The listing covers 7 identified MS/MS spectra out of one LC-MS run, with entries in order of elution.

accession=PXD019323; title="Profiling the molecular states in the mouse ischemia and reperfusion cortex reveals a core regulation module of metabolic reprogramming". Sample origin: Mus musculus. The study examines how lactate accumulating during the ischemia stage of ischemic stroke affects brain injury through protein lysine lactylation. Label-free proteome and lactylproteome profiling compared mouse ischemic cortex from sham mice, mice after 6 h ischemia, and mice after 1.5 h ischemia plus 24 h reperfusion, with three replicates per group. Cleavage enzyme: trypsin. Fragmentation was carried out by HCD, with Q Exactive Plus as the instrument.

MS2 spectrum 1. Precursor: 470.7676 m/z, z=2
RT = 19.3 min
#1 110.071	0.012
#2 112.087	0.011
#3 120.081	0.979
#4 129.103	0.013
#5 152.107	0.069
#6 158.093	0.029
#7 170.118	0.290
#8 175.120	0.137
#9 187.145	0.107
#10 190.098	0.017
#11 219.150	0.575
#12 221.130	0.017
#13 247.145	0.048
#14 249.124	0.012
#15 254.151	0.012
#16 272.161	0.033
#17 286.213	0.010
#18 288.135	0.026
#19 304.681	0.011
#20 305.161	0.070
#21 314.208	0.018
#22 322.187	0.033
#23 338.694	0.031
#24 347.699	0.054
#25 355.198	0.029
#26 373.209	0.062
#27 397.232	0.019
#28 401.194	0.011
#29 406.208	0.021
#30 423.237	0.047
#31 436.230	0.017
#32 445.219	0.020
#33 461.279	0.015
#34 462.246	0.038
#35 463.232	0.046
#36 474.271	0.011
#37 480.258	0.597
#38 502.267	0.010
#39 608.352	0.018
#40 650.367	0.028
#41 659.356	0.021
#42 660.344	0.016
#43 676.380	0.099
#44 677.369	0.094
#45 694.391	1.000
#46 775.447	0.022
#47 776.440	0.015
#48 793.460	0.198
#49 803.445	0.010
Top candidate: FVK(hib)GTFR - 90%
PTMs: hydroxyisobutyrylation on K3; Calculated monoisotopic mass: 939.5178 Da; Cleavages seen: 6 of 6
What each peak is: 112.087: Imm-R-NH3, 120.081: Imm-F, 158.093: y1-NH3, 175.120: y1, 219.150: a2, 221.130: TF-CO internal, 247.145: b2, 249.124: TF internal, 272.161: K(hib)G internal, 286.213: VK(hib)-CO internal, 305.161: y2-NH3, 314.208: VK(hib) internal, 322.187: y2, 338.694: y5-H2O++, 347.699: y5++, 355.198: K(hib)GT-H2O internal, 373.209: K(hib)GT internal, 397.232: y6++, 406.208: y3-NH3, 423.237: y3, 461.279: b3, 462.246: y4-H2O, 463.232: y4-NH3, 480.258: y4, 676.380: y5-H2O, 677.369: y5-NH3, 694.391: y5, 775.447: y6-H2O, 776.440: y6-NH3, 793.460: y6

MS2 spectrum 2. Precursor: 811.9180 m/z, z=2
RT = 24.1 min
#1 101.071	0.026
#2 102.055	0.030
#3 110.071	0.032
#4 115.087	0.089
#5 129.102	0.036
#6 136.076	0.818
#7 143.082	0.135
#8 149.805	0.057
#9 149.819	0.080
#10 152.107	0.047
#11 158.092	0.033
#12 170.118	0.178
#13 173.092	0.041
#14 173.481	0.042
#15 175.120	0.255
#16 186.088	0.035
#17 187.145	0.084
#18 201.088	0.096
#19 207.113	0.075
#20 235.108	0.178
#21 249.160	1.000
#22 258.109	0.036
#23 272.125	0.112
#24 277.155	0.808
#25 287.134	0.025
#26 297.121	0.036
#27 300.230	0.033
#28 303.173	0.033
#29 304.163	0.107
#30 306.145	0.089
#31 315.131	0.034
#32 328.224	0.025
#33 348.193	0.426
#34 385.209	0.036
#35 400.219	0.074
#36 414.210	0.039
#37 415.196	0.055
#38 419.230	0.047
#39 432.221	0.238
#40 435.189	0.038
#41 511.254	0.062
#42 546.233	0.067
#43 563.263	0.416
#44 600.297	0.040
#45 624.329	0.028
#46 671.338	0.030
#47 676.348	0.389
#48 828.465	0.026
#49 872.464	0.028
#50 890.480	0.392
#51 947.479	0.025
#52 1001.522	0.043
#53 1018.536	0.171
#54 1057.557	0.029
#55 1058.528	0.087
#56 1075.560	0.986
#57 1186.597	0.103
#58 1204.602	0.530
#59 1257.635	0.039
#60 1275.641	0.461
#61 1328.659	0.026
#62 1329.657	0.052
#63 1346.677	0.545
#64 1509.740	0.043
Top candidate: LYAAEGQK(hib)LMQER - 90%
PTMs: hydroxyisobutyrylation on K8; Calculated monoisotopic mass: 1621.8134 Da; Cleavages seen: 12 of 12; Protein match: Cullin-4B (Cul4b, A2A432)
What each peak is: 101.071: Imm-Q, 102.055: Imm-E, 115.087: AA-CO internal, 136.076: Imm-Y, 143.082: AA internal, 158.092: y1-NH3, 173.092: AE-CO internal, 175.120: y1, 186.088: GQ internal, 201.088: AE internal, 207.113: YA-CO internal, 235.108: YA internal, 249.160: a2, 258.109: QE internal, 272.125: AAE internal, 277.155: b2, 287.134: y2-NH3, 297.121: EGQ-H2O internal, 300.230: K(hib)L-CO internal, 304.163: y2, 306.145: YAA internal, 315.131: EGQ internal, 328.224: K(hib)L internal, 348.193: b3, 400.219: GQK(hib) internal, 414.210: y3-H2O, 415.196: y3-NH3, 419.230: b4, 432.221: y3, 435.189: YAAE internal, 546.233: y4-NH3, 563.263: y4, 676.348: y5, 872.464: y6-H2O, 890.480: y6, 947.479: b8, 1018.536: y7, 1057.557: y8-H2O, 1058.528: y8-NH3, 1075.560: y8, 1186.597: y9-H2O, 1204.602: y9, 1257.635: y10-H2O, 1275.641: y10, 1328.659: y11-H2O, 1329.657: y11-NH3, 1346.677: y11, 1509.740: y12

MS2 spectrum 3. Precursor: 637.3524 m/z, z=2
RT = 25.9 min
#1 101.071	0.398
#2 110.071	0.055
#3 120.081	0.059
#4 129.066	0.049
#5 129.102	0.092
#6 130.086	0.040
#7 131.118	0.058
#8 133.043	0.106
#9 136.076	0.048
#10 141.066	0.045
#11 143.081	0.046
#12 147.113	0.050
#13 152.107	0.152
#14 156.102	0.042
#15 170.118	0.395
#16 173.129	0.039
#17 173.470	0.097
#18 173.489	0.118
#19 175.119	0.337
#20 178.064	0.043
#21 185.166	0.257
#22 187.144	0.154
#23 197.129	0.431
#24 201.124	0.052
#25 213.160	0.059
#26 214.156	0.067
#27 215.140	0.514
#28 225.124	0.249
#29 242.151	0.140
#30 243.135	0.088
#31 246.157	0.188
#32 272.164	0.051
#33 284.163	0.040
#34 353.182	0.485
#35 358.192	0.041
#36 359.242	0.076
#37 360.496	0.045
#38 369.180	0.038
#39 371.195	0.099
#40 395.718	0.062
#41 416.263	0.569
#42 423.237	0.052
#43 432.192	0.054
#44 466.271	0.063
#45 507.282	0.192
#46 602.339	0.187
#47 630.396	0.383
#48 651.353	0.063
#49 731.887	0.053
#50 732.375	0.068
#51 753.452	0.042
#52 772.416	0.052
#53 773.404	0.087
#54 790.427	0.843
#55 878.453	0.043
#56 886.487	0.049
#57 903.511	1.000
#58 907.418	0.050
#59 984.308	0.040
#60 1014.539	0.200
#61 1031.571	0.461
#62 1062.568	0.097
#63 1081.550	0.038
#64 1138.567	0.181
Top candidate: ELQLC(cam)K(hib)GLAR - 90%
PTMs: carbamidomethylation on C5 and hydroxyisobutyrylation on K6; Calculated monoisotopic mass: 1272.6860 Da; Cleavages seen: 8 of 9; Protein match: Fatty acid synthase (Fasn, P19096)
What each peak is: 101.071: Imm-Q, 133.043: Imm-C(cam), 175.119: y1, 214.156: LQ-CO internal, 215.140: a2, 225.124: b2-H2O, 242.151: LQ internal, 243.135: b2, 246.157: y2, 272.164: K(hib)G internal, 353.182: b3-H2O, 359.242: y3, 371.195: b3, 395.718: y6++, 416.263: y4, 432.192: C(cam)K(hib)G internal, 466.271: b4-H2O, 630.396: y5, 773.404: y6-NH3, 790.427: y6, 886.487: y7-NH3, 903.511: y7, 1014.539: y8-NH3, 1031.571: y8

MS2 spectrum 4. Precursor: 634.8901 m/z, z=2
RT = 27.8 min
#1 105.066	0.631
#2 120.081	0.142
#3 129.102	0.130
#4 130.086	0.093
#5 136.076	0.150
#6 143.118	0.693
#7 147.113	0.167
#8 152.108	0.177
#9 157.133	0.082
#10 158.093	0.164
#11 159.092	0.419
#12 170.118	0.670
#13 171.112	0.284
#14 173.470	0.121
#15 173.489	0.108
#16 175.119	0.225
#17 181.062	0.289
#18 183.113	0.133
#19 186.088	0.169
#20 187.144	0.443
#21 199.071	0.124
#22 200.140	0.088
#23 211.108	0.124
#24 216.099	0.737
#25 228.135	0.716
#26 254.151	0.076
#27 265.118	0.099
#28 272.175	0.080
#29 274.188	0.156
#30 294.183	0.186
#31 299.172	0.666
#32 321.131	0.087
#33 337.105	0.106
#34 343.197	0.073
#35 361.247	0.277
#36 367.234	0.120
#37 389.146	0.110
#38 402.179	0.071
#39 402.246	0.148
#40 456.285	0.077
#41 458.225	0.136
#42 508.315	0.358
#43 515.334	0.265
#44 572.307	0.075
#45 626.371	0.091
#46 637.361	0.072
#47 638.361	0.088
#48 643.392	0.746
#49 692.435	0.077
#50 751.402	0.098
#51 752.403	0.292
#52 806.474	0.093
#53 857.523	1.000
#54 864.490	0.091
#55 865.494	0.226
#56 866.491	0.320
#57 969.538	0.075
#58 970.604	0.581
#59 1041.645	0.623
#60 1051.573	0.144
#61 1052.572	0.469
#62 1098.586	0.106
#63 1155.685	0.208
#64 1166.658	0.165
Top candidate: INALK(hib)QLQVR - 90%
PTMs: hydroxyisobutyrylation on K5; Calculated monoisotopic mass: 1267.7612 Da; Cleavages seen: 9 of 9; Protein match: Nucleosome assembly protein 1-like 4 (Nap1l4, Q78ZA7)
What each peak is: 158.093: y1-NH3, 175.119: y1, 200.140: a2, 211.108: b2-NH3, 228.135: b2, 274.188: y2, 299.172: b3, 402.246: y3, 456.285: LK(hib)Q internal, 515.334: y4, 626.371: prec-NH3++, 643.392: y5, 857.523: y6, 970.604: y7, 1041.645: y8, 1155.685: y9

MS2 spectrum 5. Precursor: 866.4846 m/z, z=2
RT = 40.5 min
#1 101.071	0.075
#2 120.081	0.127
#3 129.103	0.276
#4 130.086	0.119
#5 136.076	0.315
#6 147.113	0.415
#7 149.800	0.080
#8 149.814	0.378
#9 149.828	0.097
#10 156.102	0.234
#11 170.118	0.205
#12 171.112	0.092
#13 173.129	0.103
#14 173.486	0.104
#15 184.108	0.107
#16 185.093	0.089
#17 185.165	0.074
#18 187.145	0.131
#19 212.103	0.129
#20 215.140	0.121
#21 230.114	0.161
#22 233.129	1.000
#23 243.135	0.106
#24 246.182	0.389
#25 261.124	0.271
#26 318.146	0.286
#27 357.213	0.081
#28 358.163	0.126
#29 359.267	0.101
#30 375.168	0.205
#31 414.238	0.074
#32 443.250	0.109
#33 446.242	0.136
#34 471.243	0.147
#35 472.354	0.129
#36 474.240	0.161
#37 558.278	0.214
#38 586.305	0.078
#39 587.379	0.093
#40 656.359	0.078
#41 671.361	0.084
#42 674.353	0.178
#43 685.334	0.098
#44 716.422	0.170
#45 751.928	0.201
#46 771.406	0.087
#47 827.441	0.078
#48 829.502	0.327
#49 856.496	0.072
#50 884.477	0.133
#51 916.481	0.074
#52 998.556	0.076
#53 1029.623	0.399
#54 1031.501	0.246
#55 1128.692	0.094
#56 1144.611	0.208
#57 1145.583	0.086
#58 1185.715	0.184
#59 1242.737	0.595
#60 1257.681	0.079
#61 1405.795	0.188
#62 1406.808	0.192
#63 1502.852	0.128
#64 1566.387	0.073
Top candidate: GATPYGGVK(lac)LEDLIVK - 90%
PTMs: lactylation on K9; Calculated monoisotopic mass: 1730.9455 Da; Cleavages seen: 13 of 15; Protein match: Acetyl-CoA acetyltransferase, mitochondrial (Acat1, Q8QZT1)
What each peak is: 101.071: a2, 129.103: y1-H2O, 130.086: y1-NH3, 136.076: Imm-Y, 147.113: y1, 212.103: b3-H2O, 230.114: b3, 246.182: y2, 318.146: PYG internal, 357.213: GVK(lac) internal, 358.163: LED internal, 359.267: y3, 375.168: PYGG internal, 414.238: GGVK(lac) internal, 443.250: K(lac)LE internal, 471.243: LEDL internal, 472.354: y4, 474.240: PYGGV internal, 558.278: K(lac)LED internal, 587.379: y5, 674.353: PYGGVK(lac) internal, 685.334: b8-H2O, 716.422: y6, 751.928: y13++, 829.502: y7, 1029.623: y8, 1128.692: y9, 1145.583: b11, 1185.715: y10, 1242.737: y11, 1405.795: y12, 1406.808: y12 isotope, 1502.852: y13

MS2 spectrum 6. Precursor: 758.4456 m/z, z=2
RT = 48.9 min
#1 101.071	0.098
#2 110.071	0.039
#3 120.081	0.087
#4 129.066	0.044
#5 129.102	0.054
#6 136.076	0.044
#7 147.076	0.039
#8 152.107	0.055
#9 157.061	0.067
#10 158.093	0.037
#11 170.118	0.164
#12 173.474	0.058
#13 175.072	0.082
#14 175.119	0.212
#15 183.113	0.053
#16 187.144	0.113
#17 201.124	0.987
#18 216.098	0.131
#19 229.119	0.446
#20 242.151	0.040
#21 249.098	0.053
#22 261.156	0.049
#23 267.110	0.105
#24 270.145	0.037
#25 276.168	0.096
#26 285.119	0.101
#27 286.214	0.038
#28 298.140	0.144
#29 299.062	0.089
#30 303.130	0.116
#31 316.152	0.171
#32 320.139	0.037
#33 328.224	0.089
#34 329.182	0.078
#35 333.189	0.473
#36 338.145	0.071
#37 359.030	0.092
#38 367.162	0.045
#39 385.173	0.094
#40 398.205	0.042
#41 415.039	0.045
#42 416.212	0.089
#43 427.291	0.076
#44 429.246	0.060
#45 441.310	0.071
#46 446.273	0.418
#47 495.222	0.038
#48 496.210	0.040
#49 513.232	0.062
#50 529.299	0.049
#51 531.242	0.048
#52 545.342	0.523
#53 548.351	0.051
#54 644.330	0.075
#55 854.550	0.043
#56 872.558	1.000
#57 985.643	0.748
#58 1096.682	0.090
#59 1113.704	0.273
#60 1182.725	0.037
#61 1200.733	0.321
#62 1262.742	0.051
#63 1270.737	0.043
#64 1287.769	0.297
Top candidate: DLSSQLLK(hib)VLGTR - 90%
PTMs: hydroxyisobutyrylation on K8; Calculated monoisotopic mass: 1514.8668 Da; Cleavages seen: 10 of 12; Protein match: Cytoplasmic dynein 1 heavy chain 1 (Dync1h1, Q9JHU4)
What each peak is: 101.071: Imm-Q, 147.076: SS-CO internal, 157.061: SS-H2O internal, 158.093: y1-NH3, 175.072: SS internal, 175.119: y1, 201.124: a2, 216.098: SQ internal, 229.119: b2, 242.151: QL internal, 276.168: y2, 285.119: SSQ-H2O internal, 298.140: b3-H2O, 303.130: SSQ internal, 316.152: b3, 328.224: LK(hib) internal, 329.182: SQL internal, 333.189: y3, 385.173: b4-H2O, 416.212: LSSQ internal, 427.291: LK(hib)V internal, 429.246: y4-NH3, 441.310: LLK(hib) internal, 446.273: y4, 513.232: b5-H2O, 531.242: b5, 545.342: y5, 548.351: y9-H2O++, 644.330: b6, 854.550: y7-H2O, 872.558: y7, 985.643: y8, 1096.682: y9-NH3, 1113.704: y9, 1182.725: y10-H2O, 1200.733: y10, 1270.737: y11-NH3, 1287.769: y11

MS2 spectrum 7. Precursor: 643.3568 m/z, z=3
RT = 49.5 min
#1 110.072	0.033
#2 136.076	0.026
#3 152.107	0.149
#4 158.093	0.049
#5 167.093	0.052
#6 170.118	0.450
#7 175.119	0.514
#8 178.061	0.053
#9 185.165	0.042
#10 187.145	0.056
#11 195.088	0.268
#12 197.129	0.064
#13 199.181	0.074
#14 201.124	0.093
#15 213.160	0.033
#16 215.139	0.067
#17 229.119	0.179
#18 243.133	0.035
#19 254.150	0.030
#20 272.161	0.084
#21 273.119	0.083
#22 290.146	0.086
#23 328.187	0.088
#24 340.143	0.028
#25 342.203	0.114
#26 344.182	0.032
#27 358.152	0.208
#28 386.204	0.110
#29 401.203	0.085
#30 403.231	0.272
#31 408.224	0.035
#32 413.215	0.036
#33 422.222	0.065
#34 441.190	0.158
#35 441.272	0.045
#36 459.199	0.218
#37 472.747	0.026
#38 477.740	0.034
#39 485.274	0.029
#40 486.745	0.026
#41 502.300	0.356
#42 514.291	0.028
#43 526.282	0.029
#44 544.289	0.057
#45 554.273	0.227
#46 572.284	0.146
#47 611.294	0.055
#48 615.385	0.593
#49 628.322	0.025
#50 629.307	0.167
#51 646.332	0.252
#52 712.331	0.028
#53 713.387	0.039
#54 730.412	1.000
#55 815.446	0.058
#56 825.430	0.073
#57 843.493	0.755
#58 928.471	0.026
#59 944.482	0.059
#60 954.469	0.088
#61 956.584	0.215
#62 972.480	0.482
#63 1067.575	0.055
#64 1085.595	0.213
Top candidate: GHYTIGK(hib)EIIDLVLDR - 90%
PTMs: hydroxyisobutyrylation on K7; Calculated monoisotopic mass: 1927.0415 Da; Cleavages seen: 14 of 15
What each peak is: 110.072: Imm-H, 136.076: Imm-Y, 158.093: y1-NH3, 167.093: a2, 175.119: y1, 185.165: LV-CO internal, 187.145: TI-CO internal, 195.088: b2, 197.129: TI-H2O internal, 201.124: ID-CO internal, 213.160: LV internal, 215.139: TI internal, 229.119: ID internal, 243.133: EI internal, 272.161: GK(hib) internal, 273.119: y2-NH3, 290.146: y2, 328.187: DLV internal, 340.143: b3-H2O, 342.203: IID internal, 344.182: K(hib)E internal, 358.152: b3, 386.204: y3-NH3, 401.203: GK(hib)E internal, 403.231: y3, 413.215: b7-H2O++, 422.222: b7++, 441.190: b4-H2O, 441.272: IDLV internal, 459.199: b4, 477.740: b8-H2O++, 485.274: y4-NH3, 486.745: b8++, 502.300: y4, 514.291: IGK(hib)E internal, 544.289: a5, 554.273: b5-H2O, 572.284: b5, 611.294: b6-H2O, 615.385: y5, 629.307: b6, 713.387: y6-NH3, 730.412: y6, 825.430: b7-H2O, 843.493: y7, 944.482: a8, 954.469: b8-H2O, 956.584: y8, 972.480: b8